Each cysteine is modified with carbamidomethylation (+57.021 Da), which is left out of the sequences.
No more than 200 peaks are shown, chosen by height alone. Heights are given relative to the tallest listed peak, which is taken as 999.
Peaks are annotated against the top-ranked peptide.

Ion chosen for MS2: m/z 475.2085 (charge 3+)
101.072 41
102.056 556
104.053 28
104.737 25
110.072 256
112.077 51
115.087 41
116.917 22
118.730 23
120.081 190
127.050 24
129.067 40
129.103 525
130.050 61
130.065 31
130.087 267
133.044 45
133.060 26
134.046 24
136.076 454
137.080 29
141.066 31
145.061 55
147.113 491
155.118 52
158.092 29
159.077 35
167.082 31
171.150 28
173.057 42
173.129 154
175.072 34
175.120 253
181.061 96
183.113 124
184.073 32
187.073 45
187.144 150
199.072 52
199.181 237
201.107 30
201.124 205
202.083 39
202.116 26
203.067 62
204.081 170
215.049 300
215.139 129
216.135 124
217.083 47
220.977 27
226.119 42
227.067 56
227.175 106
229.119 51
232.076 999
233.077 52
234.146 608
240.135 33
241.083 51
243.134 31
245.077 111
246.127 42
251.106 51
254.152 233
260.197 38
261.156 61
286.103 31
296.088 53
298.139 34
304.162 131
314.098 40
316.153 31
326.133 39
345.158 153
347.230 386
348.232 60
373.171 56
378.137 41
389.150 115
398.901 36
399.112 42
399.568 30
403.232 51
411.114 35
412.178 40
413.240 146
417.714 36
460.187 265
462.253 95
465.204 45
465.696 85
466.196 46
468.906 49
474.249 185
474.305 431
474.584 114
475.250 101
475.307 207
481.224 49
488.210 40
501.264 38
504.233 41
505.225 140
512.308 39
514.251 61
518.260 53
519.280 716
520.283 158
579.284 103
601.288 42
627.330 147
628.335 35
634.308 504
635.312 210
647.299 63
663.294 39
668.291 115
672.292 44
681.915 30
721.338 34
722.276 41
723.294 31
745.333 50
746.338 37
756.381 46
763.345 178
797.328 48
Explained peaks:
147.11 → y1
234.15 → y2
347.23 → y3
462.25 → y4
519.28 → y5
634.31 → y6
763.35 → y7
232.08 → b2
345.16 → b3
460.19 → b4
129.10 → y1-H2O
130.09 → y1-NH3
216.14 → y2-H2O
501.26 → y5-H2O
745.33 → y7-H2O
373.17 → y7-H2O^2
204.08 → a2
145.06 → int(DG-CO)
173.06 → int(DG)
173.13 → int(LS-CO)
175.07 → int(DS-CO)
183.11 → int(LS-H2O)
184.07 → int(SN-H2O)
201.12 → int(LS)
202.08 → int(SN)
203.07 → int(DS)
217.08 → int(ED-CO)
227.07 → int(ED-H2O)
229.12 → int(ID)
245.08 → int(ED)
298.14 → int(IDS-H2O)
316.15 → int(IDS)
389.15 → int(CID)
102.06 → immonium E
133.04 → immonium C(cam)
233.08 → b2+i
348.23 → y3+i
520.28 → y5+i
635.31 → y6+i
746.34 → y7-H2O+i
Top hit: ACIDSNEDGDLSK (99%)
Modified residues: only the fixed ones; Calculated monoisotopic mass: 1422.5933 Da; Intensity explained: 54%; Bond coverage: 10 of 12; Organism: Homo sapiens; Order not fixed by the main ion series: A1-C2, S5-N6

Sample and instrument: The biological material was derived from Homo sapiens. Conditions of this sample: material: colorectal tissue, microdissected cells (FFPE); clinical group: adenoma. Peptides were produced with trypsin as the protease. Fragmentation was carried out by HCD.